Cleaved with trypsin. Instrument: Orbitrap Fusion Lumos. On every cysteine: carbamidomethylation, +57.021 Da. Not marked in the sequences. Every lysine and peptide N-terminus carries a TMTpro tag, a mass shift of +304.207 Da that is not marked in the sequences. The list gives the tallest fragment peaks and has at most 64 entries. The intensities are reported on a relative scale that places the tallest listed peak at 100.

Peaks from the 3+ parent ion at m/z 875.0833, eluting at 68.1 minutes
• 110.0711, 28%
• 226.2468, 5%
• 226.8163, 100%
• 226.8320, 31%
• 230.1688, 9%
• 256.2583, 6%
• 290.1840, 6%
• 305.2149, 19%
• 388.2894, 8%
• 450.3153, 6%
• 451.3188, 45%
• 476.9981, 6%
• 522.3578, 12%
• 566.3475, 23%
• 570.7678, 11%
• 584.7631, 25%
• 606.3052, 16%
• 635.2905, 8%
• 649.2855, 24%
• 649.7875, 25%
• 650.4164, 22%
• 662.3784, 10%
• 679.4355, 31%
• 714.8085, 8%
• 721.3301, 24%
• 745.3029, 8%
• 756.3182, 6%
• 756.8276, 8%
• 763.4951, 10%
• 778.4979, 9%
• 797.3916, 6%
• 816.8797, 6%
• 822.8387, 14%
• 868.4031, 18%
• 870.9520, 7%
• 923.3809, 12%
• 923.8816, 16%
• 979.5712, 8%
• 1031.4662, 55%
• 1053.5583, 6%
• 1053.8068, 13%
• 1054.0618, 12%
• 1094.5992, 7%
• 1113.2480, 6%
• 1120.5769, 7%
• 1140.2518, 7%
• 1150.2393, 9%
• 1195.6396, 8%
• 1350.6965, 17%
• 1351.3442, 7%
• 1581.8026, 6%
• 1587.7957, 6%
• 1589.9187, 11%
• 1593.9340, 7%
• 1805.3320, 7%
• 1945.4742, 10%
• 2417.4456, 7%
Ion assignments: 451.3188 = y1, 566.3475 = y2, 679.4355 = y3, 778.4979 = y4, 979.5712 = y6, 1094.5992 = y7, 1195.6396 = y8, 606.3052 = b3, 721.3301 = b4, 868.4031 = b5, 1031.4662 = b6, 584.7631 = b7^2, 649.2855 = b8^2, 714.8085 = b9^2, 822.8387 = b11^2, 923.3809 = b13^2, 756.3182 = b10-18^2, 110.0711 = immonium H, 305.2149 = cleaved tag, 649.7875 = b8^2 M+1, 923.8816 = b13^2 M+1
Putative peptide: EGN(deam)DFYHEMTDSNVIDK
Estimated confidence: 0.95
Other possibilities: none close
Molecular formula: C101[13C]14H173N23[15N]4O40S
Precursor neutral mass: 2622.228 Da
Residues whose order the peaks leave open: E1-N3, S12-N13